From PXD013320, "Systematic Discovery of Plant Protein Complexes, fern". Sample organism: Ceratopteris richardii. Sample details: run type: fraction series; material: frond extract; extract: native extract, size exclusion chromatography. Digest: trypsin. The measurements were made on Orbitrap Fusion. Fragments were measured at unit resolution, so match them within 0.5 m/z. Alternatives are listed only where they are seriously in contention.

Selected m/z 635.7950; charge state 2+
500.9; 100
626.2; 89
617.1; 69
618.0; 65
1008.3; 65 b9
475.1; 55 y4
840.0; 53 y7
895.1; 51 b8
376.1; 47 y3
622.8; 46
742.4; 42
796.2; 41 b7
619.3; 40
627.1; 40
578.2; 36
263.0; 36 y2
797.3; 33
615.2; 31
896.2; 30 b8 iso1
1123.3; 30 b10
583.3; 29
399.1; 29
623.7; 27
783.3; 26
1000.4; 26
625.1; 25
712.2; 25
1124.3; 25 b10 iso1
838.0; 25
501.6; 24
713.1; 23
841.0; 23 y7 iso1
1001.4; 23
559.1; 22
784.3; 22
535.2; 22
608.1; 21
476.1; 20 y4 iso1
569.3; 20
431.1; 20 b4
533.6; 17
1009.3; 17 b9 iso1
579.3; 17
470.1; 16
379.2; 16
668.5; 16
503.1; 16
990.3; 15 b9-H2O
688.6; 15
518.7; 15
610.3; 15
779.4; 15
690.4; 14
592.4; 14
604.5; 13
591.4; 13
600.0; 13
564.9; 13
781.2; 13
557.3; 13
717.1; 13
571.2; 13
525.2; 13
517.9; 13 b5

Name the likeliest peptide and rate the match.
SFPVSDYVLDE
Assignment confidence: confident

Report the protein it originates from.
Uncharacterized protein (KP509_13G068900, A0A8T2TGH0), residues 140 to 150.

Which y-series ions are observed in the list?
y2, y3, y4 and y7.